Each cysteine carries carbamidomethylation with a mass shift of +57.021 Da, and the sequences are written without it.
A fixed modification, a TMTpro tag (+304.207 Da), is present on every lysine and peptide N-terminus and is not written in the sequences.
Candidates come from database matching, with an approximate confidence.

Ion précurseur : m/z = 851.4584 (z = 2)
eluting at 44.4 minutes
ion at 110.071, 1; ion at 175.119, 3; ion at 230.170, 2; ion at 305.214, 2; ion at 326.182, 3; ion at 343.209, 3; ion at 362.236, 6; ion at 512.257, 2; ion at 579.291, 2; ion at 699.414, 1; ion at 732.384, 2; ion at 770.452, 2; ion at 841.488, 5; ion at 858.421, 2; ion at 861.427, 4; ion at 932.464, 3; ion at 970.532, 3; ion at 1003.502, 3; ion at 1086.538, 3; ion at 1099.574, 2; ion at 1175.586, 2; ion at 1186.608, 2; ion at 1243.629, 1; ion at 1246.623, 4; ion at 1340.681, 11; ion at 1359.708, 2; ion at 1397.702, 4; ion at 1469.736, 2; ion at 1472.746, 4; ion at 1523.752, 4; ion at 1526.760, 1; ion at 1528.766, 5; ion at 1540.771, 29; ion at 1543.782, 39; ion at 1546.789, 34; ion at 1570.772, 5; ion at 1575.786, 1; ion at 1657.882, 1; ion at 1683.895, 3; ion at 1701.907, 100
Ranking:
1. GPGSEEAATAALPAR: 0.99
Modified residues: only the fixed ones; Elemental formula: C66[13C]7H121N19[15N]2O25; Monoisotopic mass: 1700.9018 Da; Mass error: +0.3 ppm; Intensity explained: 54%; Backbone bonds with an ion: 12 of 14; Observed mass: 1700.902 Da; Residues whose order the peaks leave open: T9-A10, P13-A14
Assigned peaks: y1 at 175.12 | tag ion at 305.21 | y3-NH3 at 326.18 | y3 at 343.21 | b1 at 362.24 | y7 at 699.41 | b5 at 732.38 | y8 at 770.45 | y9 at 841.49 | b6 at 861.43 | b7 at 932.46 | y10 at 970.53 | b8 at 1003.50 | b9-H2O at 1086.54 | y11 at 1099.57 | b10 at 1175.59 | y12 at 1186.61 | y13 at 1243.63 | b11 at 1246.62 | y14 at 1340.68 | b12 at 1359.71 | parent at 1701.91

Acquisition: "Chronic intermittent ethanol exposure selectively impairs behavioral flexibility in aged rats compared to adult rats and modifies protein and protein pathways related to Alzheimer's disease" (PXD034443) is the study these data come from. In terms of species, the sample is from Rattus norvegicus. Sample conditions: material: hippocampus; time: young adult (8 weeks old at start); tmt mix: ethanol gavage and water gavage rats; fraction: 13. For digestion, trypsin was used. Acquisition was done on Q Exactive HF.